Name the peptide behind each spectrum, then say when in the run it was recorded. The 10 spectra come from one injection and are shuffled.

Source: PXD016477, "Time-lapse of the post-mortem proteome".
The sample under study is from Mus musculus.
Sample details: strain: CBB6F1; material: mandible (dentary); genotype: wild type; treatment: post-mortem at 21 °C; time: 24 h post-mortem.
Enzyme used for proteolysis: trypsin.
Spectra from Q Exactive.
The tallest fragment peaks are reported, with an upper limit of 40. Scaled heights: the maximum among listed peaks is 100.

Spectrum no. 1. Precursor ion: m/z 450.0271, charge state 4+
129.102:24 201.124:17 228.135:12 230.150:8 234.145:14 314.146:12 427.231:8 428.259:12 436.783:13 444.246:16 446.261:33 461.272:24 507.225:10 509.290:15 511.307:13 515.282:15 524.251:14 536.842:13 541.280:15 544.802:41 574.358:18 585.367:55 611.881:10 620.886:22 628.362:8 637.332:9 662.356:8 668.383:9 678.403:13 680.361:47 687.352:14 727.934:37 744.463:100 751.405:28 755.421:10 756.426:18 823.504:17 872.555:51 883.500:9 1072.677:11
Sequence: ITKVDAPSLKGLINLSK (secure, 99%)
Peak labels:
| m/z | ion |
|---|---|
| 234.145 | y2 |
| 461.272 | y4 |
| 574.358 | y5 |
| 744.463 | y7 |
| 872.555 | y8 |
| 436.783 | y8 2+ |
| 1072.677 | y10 |
| 536.842 | y10 2+ |
| 585.367 | y11 2+ |
| 620.886 | y12 2+ |
| 678.403 | y13 2+ |
| 727.934 | y14 2+ |
| 628.362 | b6 |
| 129.102 | y1-H2O |
| 444.246 | y4-NH3 |
| 611.881 | y12-H2O 2+ |
| 201.124 | int(SL) |
| 228.135 | int(IN) |
| 230.150 | int(TK) |
RT (min): 81.5

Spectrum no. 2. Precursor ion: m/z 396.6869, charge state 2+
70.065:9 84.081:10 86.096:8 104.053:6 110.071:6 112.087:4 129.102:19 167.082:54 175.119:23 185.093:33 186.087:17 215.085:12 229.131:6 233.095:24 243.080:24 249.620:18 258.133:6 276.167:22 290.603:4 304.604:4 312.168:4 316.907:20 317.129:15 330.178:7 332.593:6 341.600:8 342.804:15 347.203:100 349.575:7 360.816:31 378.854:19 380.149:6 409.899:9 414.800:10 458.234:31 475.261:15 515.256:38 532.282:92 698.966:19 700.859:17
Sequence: EMGQATR (secure, 98%)
Peak labels:
| m/z | ion |
|---|---|
| 175.119 | y1 |
| 276.167 | y2 |
| 347.203 | y3 |
| 475.261 | y4 |
| 532.282 | y5 |
| 330.178 | y3-NH3 |
| 458.234 | y4-NH3 |
| 229.131 | y4-H2O 2+ |
| 515.256 | y5-NH3 |
| 258.133 | y5-NH3 2+ |
| 243.080 | b2-H2O |
| 233.095 | a2 |
| 186.087 | int(GQ) |
| 317.129 | int(MGQ) |
| 104.053 | Imm-M |
| 112.087 | Imm-R-NH3 |
RT (min): 24.4

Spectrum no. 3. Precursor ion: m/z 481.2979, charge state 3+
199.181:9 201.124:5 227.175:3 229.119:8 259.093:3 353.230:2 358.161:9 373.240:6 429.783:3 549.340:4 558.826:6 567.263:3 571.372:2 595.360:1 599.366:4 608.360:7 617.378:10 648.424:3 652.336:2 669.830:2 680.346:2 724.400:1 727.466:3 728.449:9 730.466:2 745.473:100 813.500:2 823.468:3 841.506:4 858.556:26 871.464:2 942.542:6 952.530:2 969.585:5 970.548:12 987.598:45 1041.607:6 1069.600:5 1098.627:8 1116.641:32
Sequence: LIVEELPVRFVK (secure, 99%)
Peak labels:
| m/z | ion |
|---|---|
| 648.424 | y5 |
| 745.473 | y6 |
| 373.240 | y6 2+ |
| 858.556 | y7 |
| 429.783 | y7 2+ |
| 987.598 | y8 |
| 1116.641 | y9 |
| 558.826 | y9 2+ |
| 608.360 | y10 2+ |
| 227.175 | b2 |
| 728.449 | y6-NH3 |
| 969.585 | y8-H2O |
| 1098.627 | y9-H2O |
| 199.181 | a2 |
| 201.124 | int(VE-CO) |
| 229.119 | int(VE) |
| 259.093 | int(EE) |
| 353.230 | int(PVR) |
| 358.161 | int(VEE) |
| 599.366 | int(PVRFV) |
RT (min): 90.7

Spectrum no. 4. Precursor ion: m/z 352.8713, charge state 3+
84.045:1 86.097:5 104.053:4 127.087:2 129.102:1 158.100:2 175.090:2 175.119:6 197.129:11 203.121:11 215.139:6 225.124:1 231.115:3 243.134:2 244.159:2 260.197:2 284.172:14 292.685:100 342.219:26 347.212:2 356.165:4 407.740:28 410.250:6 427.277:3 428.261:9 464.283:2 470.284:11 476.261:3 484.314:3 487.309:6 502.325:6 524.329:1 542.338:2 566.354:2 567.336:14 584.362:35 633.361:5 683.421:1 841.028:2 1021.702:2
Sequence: ELMVPGVRR (secure, 99%)
Peak labels:
| m/z | ion |
|---|---|
| 175.119 | y1 |
| 487.309 | y4 |
| 244.159 | y4 2+ |
| 584.362 | y5 |
| 292.685 | y5 2+ |
| 342.219 | y6 2+ |
| 407.740 | y7 2+ |
| 464.283 | y8 2+ |
| 243.134 | b2 |
| 470.284 | y4-NH3 |
| 567.336 | y5-NH3 |
| 284.172 | y5-NH3 2+ |
| 225.124 | b2-H2O |
| 356.165 | b3-H2O |
| 215.139 | a2 |
| 197.129 | int(VP) |
| 203.121 | int(MV-CO) |
| 231.115 | int(MV) |
| 410.250 | int(PGVR) |
| 84.045 | Imm-E-H2O |
| 86.097 | Imm-L/I |
| 104.053 | Imm-M |
RT (min): 56.6

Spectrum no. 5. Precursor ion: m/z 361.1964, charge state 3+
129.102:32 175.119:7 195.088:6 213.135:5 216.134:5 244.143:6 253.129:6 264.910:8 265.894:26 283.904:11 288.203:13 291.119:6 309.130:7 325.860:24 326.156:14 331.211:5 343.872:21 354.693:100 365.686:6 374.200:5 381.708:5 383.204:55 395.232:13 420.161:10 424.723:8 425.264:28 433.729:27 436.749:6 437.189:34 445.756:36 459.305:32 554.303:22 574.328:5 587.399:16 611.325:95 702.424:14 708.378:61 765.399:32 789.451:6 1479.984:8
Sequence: SKTGPGEHLR (secure, 99%)
Peak labels:
| m/z | ion |
|---|---|
| 175.119 | y1 |
| 288.203 | y2 |
| 425.264 | y3 |
| 213.135 | y3 2+ |
| 554.303 | y4 |
| 611.325 | y5 |
| 708.378 | y6 |
| 354.693 | y6 2+ |
| 765.399 | y7 |
| 383.204 | y7 2+ |
| 433.729 | y8 2+ |
| 216.134 | b2 |
| 374.200 | b4 |
| 424.723 | y8-H2O 2+ |
RT (min): 26.0

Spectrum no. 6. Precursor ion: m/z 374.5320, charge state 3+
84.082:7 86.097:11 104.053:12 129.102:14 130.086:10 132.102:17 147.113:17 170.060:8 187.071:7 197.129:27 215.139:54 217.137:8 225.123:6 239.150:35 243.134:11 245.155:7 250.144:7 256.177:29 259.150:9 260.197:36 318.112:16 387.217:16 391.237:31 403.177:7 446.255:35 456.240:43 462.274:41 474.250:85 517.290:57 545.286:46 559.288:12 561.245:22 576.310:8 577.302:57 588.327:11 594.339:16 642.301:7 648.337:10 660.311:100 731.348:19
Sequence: VRMSADAMLK (secure, 99%)
Peak labels:
| m/z | ion |
|---|---|
| 147.113 | y1 |
| 260.197 | y2 |
| 391.237 | y3 |
| 462.274 | y4 |
| 577.302 | y5 |
| 648.337 | y6 |
| 256.177 | b2 |
| 387.217 | b3 |
| 474.250 | b4 |
| 545.286 | b5 |
| 660.311 | b6 |
| 731.348 | b7 |
| 129.102 | y1-H2O |
| 130.086 | y1-NH3 |
| 559.288 | y5-H2O |
| 239.150 | b2-NH3 |
| 456.240 | b4-H2O |
| 642.301 | b6-H2O |
| 446.255 | a4 |
| 517.290 | a5 |
| 187.071 | int(AD) |
| 318.112 | int(DAM) |
| 84.082 | Imm-K-NH3 |
| 86.097 | Imm-L/I |
| 104.053 | Imm-M |
RT (min): 53.2

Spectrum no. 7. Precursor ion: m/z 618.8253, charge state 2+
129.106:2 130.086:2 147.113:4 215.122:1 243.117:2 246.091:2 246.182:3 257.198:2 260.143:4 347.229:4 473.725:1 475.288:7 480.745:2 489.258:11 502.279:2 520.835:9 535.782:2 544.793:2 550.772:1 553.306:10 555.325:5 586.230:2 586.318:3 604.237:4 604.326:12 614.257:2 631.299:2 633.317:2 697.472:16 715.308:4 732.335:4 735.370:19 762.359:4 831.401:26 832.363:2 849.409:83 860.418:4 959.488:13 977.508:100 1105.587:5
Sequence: MKKNMEQTVK (secure, 99%)
Peak labels:
| m/z | ion |
|---|---|
| 147.113 | y1 |
| 246.182 | y2 |
| 347.229 | y3 |
| 475.288 | y4 |
| 604.326 | y5 |
| 735.370 | y6 |
| 849.409 | y7 |
| 977.508 | y8 |
| 489.258 | y8 2+ |
| 553.306 | y9 2+ |
| 260.143 | b2 |
| 502.279 | b4 |
| 633.317 | b5 |
| 762.359 | b6 |
| 130.086 | y1-NH3 |
| 586.318 | y5-H2O |
| 831.401 | y7-H2O |
| 959.488 | y8-H2O |
| 480.745 | y8-NH3 2+ |
| 544.793 | y9-NH3 2+ |
| 243.117 | b2-NH3 |
| 246.091 | int(NM) |
| 257.198 | int(KK) |
RT (min): 26.8

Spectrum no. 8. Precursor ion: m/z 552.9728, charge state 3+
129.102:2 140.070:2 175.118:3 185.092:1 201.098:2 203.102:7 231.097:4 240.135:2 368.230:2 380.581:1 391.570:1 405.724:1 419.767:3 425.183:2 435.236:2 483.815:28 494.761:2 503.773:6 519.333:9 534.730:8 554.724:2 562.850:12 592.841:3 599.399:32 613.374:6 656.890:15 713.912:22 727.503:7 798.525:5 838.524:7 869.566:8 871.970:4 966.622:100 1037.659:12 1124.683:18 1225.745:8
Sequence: TENSTSAPAAKPKRAK (secure, 99%)
Peak labels:
| m/z | ion |
|---|---|
| 599.399 | y5 |
| 727.503 | y6 |
| 798.525 | y7 |
| 869.566 | y8 |
| 966.622 | y9 |
| 483.815 | y9 2+ |
| 1037.659 | y10 |
| 519.333 | y10 2+ |
| 1124.683 | y11 |
| 562.850 | y11 2+ |
| 1225.745 | y12 |
| 613.374 | y12 2+ |
| 656.890 | y13 2+ |
| 713.912 | y14 2+ |
| 231.097 | b2 |
| 129.102 | y1-H2O |
| 203.102 | a2 |
| 240.135 | int(APA) |
| 368.230 | int(PAAK) |
RT (min): 22.4

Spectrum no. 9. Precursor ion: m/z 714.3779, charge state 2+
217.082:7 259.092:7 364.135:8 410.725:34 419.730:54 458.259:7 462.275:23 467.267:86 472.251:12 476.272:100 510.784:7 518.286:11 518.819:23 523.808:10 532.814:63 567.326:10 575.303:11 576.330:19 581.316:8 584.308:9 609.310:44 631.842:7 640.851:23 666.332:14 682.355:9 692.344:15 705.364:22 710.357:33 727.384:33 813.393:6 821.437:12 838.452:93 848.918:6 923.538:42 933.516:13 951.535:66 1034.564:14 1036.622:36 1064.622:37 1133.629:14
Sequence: SREVHTKIISEE (secure, 99%)
Peak labels:
| m/z | ion |
|---|---|
| 364.135 | y3 |
| 472.251 | b4 |
| 609.310 | b5 |
| 710.357 | b6 |
| 838.452 | b7 |
| 419.730 | b7 2+ |
| 951.535 | b8 |
| 476.272 | b8 2+ |
| 1064.622 | b9 |
| 532.814 | b9 2+ |
| 576.330 | b10 2+ |
| 640.851 | b11 2+ |
| 259.092 | y2-H2O |
| 692.344 | b6-H2O |
| 410.725 | b7-H2O 2+ |
| 467.267 | b8-H2O 2+ |
| 523.808 | b9-H2O 2+ |
| 567.326 | b10-H2O 2+ |
| 631.842 | b11-H2O 2+ |
| 581.316 | a5 |
| 923.538 | a8 |
| 1036.622 | a9 |
| 217.082 | int(SE) |
RT (min): 38.8

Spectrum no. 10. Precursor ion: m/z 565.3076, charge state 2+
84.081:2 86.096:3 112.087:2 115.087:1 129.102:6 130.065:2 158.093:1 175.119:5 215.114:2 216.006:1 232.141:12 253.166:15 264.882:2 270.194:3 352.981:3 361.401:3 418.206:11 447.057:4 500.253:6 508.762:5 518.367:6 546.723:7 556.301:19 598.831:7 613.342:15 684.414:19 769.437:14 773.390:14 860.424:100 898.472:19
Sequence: LRSGAQVGEGR (secure, 99%)
Peak labels:
| m/z | ion |
|---|---|
| 175.119 | y1 |
| 232.141 | y2 |
| 418.206 | y4 |
| 773.390 | y8 |
| 860.424 | y9 |
| 508.762 | y10 2+ |
| 270.194 | b2 |
| 613.342 | b6 |
| 769.437 | b8 |
| 898.472 | b9 |
| 158.093 | y1-NH3 |
| 215.114 | y2-NH3 |
| 500.253 | y5-NH3 |
| 253.166 | b2-NH3 |
| 556.301 | precursor-H2O 2+ |
| 86.096 | Imm-L/I |
| 112.087 | Imm-R-NH3 |
RT (min): 29.2